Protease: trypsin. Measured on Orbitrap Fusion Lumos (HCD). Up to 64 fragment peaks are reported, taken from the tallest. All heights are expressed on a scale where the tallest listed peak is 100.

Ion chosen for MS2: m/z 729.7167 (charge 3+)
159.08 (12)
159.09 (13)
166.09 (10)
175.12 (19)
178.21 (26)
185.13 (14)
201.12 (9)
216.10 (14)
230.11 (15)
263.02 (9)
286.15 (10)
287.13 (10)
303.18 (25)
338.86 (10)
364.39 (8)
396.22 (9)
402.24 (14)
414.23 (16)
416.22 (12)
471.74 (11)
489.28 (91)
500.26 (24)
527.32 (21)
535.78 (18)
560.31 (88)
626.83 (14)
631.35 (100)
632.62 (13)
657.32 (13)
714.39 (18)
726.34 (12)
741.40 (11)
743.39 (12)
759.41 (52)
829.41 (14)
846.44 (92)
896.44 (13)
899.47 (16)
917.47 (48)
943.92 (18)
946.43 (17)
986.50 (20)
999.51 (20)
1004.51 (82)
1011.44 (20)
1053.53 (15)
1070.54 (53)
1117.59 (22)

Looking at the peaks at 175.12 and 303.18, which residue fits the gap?
Observed 128.06, residue mass 128.06, matched to glutamine (Q).

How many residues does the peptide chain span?
Its length is 22 residues.

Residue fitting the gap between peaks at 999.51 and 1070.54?
The two peaks differ by 71.03; this matches alanine (A), residue mass 71.04.

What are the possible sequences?
LATQITDQAGALSASQAASVQR
Confidence in the match: 99%

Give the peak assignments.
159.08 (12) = internal SA
159.09 (13) = n/a
166.09 (10) = n/a
175.12 (19) = y1
178.21 (26) = n/a
185.13 (14) = b2
201.12 (9) = internal LS
216.10 (14) = internal SQ
230.11 (15) = internal TQ
263.02 (9) = n/a
286.15 (10) = y2-NH3
287.13 (10) = internal ASQ
303.18 (25) = y2
338.86 (10) = n/a
364.39 (8) = n/a
396.22 (9) = b4-H2O
402.24 (14) = y3
414.23 (16) = b4
416.22 (12) = n/a
471.74 (11) = n/a
489.28 (91) = y4
500.26 (24) = n/a
527.32 (21) = b5
535.78 (18) = n/a
560.31 (88) = y5
626.83 (14) = n/a
631.35 (100) = y6
632.62 (13) = n/a
657.32 (13) = n/a
714.39 (18) = n/a
726.34 (12) = n/a
741.40 (11) = y7-H2O
743.39 (12) = b7
759.41 (52) = y7
829.41 (14) = y8-NH3
846.44 (92) = y8
896.44 (13) = n/a
899.47 (16) = y9-H2O
917.47 (48) = y9
943.92 (18) = n/a
946.43 (17) = n/a
986.50 (20) = y10-H2O
999.51 (20) = b10
1004.51 (82) = y10
1011.44 (20) = n/a
1053.53 (15) = n/a
1070.54 (53) = b11
1117.59 (22) = y11

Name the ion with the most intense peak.
The peak at m/z 631.35 belongs to y6, i.e. the last 6 residues (AASVQR), charge 1+.

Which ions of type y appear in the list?
y1, y2, y3, y4, y5, y6, y7, y8, y9, y10 and y11.

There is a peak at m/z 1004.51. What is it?
mz=1004.51; ion=y10; description=the last 10 residues (SASQAASVQR), charge 1+